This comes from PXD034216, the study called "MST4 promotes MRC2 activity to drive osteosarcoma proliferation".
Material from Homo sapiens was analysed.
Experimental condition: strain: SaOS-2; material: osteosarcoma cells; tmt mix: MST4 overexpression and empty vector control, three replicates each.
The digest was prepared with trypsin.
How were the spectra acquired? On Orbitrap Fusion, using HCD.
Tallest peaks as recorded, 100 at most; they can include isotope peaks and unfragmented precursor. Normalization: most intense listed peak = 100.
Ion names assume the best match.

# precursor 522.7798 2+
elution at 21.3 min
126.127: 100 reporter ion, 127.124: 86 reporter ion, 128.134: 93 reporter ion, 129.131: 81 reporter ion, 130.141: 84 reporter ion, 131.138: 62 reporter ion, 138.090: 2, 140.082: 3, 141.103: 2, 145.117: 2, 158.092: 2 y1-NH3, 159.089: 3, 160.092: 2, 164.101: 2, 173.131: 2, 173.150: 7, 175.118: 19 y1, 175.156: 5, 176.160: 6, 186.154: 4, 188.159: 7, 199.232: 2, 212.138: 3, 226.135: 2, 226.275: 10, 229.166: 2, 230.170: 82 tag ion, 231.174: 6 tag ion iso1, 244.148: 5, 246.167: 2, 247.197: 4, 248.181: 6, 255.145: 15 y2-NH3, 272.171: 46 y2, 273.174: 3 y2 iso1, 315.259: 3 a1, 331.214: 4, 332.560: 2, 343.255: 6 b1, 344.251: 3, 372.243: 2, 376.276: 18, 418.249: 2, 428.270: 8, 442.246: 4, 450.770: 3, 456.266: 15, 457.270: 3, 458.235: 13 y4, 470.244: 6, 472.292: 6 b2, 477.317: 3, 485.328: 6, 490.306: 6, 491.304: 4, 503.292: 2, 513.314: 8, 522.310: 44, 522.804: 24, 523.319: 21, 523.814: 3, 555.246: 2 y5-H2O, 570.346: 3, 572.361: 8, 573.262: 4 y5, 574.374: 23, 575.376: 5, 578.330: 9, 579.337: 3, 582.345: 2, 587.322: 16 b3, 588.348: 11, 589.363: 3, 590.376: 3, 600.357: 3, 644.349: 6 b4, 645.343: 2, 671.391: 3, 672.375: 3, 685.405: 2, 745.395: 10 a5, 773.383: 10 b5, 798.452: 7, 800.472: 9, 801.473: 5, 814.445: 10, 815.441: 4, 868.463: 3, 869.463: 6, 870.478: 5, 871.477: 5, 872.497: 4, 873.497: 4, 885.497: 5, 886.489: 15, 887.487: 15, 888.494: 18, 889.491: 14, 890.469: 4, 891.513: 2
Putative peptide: [TMT6plex]-LEN[Deamidated]GEPR
P(correct): 99%
Mods: a TMT 6/10/11-plex tag on the N-terminus and deamidation on N3
Share of listed intensity explained: 61%
Bonds covered: 6 of 6
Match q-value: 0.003
Protein: Receptor-type tyrosine-protein phosphatase F (PTPRF, P10586)
Measured neutral mass: 1043.545 Da